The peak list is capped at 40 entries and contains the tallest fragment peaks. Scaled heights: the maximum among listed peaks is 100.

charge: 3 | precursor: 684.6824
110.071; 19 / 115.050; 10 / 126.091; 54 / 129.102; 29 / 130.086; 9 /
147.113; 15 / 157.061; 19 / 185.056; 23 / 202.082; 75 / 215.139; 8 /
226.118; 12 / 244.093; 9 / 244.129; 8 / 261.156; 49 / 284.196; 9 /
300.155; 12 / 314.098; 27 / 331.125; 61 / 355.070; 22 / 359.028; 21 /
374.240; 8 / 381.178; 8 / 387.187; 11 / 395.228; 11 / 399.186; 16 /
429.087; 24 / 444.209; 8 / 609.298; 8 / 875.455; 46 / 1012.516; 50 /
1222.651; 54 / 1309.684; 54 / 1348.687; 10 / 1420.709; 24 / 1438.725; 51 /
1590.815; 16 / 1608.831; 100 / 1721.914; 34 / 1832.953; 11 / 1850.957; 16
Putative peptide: [+43.0058]-EGTIGDMAILGITESFQVK 35%
Peak annotations:
110.071; 19 [n/a] / 115.050; 10 [n/a] / 126.091; 54 [n/a] / 129.102; 29 [y1-H2O] / 130.086; 9 [y1-NH3] /
147.113; 15 [y1] / 157.061; 19 [n/a] / 185.056; 23 [n/a] / 202.082; 75 [a2] / 215.139; 8 [n/a] /
226.118; 12 [n/a] / 244.093; 9 [n/a] / 244.129; 8 [n/a] / 261.156; 49 [y4++] / 284.196; 9 [internal ILG] /
300.155; 12 [n/a] / 314.098; 27 [n/a] / 331.125; 61 [b3] / 355.070; 22 [n/a] / 359.028; 21 [n/a] /
374.240; 8 [y3] / 381.178; 8 [n/a] / 387.187; 11 [internal TIGD] / 395.228; 11 [n/a] / 399.186; 16 [n/a] /
429.087; 24 [n/a] / 444.209; 8 [b4] / 609.298; 8 [n/a] / 875.455; 46 [n/a] / 1012.516; 50 [n/a] /
1222.651; 54 [n/a] / 1309.684; 54 [n/a] / 1348.687; 10 [n/a] / 1420.709; 24 [n/a] / 1438.725; 51 [n/a] /
1590.815; 16 [y15-H2O] / 1608.831; 100 [y15] / 1721.914; 34 [y16] / 1832.953; 11 [n/a] / 1850.957; 16 [n/a]

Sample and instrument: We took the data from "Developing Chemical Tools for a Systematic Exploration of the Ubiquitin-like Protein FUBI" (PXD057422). The sample under study is from Homo sapiens. Recorded for this sample: strain: HEK293T; material: cell lysate pulldown; extract: neutravidin affinity pulldown. Cleavage enzyme: trypsin. Spectra from Orbitrap Exploris 480. These are deconvoluted peaks, so an ion of higher charge, the precursor included, can appear at its 1+ m/z.